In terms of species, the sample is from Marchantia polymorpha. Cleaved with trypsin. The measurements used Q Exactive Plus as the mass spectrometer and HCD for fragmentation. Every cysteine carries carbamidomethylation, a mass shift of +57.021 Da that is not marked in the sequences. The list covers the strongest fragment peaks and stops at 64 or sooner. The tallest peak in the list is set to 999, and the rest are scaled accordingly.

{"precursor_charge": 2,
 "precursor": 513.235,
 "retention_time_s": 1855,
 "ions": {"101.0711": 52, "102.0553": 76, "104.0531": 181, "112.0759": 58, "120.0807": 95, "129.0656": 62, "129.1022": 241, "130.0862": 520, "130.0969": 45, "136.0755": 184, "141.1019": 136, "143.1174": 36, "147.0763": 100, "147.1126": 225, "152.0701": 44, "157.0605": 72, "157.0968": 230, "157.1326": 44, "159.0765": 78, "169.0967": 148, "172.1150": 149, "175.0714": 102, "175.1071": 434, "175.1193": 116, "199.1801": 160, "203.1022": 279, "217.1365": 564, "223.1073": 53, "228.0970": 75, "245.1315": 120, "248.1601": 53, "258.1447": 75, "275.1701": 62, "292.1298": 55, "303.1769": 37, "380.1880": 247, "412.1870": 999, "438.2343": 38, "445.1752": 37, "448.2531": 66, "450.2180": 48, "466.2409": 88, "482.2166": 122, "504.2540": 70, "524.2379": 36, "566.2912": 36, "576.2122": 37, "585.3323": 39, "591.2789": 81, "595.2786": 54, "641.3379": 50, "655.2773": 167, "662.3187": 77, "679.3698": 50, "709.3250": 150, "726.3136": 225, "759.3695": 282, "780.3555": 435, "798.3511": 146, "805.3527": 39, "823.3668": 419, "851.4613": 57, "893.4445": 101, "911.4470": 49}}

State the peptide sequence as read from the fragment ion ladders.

Precursor (2+) at m/z 513.235: neutral mass 1024.455 Da.

For the y series, read from the C-terminus and start from water plus a proton (19.018):
y1 147.1126: +128.0948 = K
y2 248.1601: +101.0475 = T
y4 524.2379: +276.0778 = a mass that would fit E + M(+15.99)
y5 655.2773: +131.0394 = M
y6 726.3136: +71.0363 = A
y7 823.3668: +97.0532 = P
Delta (MH+ - last y): 202.10 = a mass that would fit A + M, or T + T

Reading, N- to C-terminus: (202.10 Da)PAM(276.0778 Da)TK (unresolved stretches are given as masses).

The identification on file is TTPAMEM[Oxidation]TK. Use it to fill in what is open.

202.10: TT, 202.095 by calculation
276.0778: EM[Oxidation], 276.078 by calculation
Whole peptide: calculated 1024.457 Da, measured 1024.455.

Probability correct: 0.90
Other contenders: TTPAM[Oxidation]EMTK [0.10]
Peak labels for the leading candidate:
- 147.11: y1
- 248.16: y2
- 524.24: y4
- 655.28: y5
- 726.31: y6
- 823.37: y7
- 412.19: y7^2
- 203.10: b2
- 129.10: y1-H2O
- 130.09: y1-NH3
- 591.28: y5-CH4SO
- 662.32: y6-CH4SO
- 759.37: y7-CH4SO
- 805.35: y7-H2O
- 380.19: y7-CH4SO^2
- 175.11: a2
- 576.21: internal PAMEM[Oxidation]
- 102.06: E immonium
- 104.05: M immonium